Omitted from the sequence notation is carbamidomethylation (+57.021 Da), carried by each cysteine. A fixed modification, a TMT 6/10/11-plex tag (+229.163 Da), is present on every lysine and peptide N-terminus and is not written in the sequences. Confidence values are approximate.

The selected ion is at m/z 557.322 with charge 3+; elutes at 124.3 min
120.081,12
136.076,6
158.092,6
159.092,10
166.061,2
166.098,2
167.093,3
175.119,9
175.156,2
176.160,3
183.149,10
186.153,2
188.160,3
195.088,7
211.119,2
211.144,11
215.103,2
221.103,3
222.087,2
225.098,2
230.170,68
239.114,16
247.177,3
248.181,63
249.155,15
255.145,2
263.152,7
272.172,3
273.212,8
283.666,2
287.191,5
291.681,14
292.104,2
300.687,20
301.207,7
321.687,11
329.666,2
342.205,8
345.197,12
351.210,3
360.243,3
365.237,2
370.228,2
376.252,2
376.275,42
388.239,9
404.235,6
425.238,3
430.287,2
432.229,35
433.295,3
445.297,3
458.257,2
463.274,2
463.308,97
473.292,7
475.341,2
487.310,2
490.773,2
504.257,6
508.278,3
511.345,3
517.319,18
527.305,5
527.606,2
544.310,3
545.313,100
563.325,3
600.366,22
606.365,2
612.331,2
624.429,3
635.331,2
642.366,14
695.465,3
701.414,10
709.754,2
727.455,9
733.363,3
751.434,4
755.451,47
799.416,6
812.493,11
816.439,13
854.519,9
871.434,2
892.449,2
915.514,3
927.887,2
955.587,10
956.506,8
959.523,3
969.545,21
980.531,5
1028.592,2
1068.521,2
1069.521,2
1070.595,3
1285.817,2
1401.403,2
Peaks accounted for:
- y1 +K, 376.275
- y2 +S, 463.308
- y3 +H, 600.366
- y3 2+, 300.687
- y4 +T, 701.414
- y4 2+, 351.210
- y5 +D, 816.439
- y6 +V, 915.514
- y6 2+, 458.257
- y7 +L, 1028.592
- y8 2+ +P, 563.325
- b1 +D, 345.197
- b2 +S, 432.229
- b3 +L, 545.313
- b4 +P, 642.366
- b5 +L, 755.451
- b6 +V, 854.519
- b7 +D, 969.545
- b8 +T, 1070.595
- y2-H2O, 445.297
- y3-H2O 2+, 291.681
- y4-H2O 2+, 342.205
- y5-NH3, 799.416
- b3-H2O, 527.305
- a2, 404.235
- a3, 517.319
- a5, 727.455
- int(LP-CO), 183.149
- int(TH-CO), 211.119
- int(LP), 211.144
- int(VD), 215.103
- int(TH-H2O), 221.103
- int(HS), 225.098
- int(TH), 239.114
- int(PLVD), 425.238
- tag ion, 230.170
Ranked matches:
1) DSLPLVDTHSK | 99%
Modified residues: only the fixed ones
Monoisotopic mass: 1668.9452 Da
Intensity explained: 66%
Bond coverage: 10 of 10
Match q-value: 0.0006
Protein match: Vimentin (VIM, P08670)
Location: 429-439
Observed mass: 1668.944 Da

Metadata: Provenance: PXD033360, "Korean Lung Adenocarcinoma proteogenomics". The specimen is from Homo sapiens. Protease: trypsin. The spectra come from Q Exactive, and fragmentation was by HCD.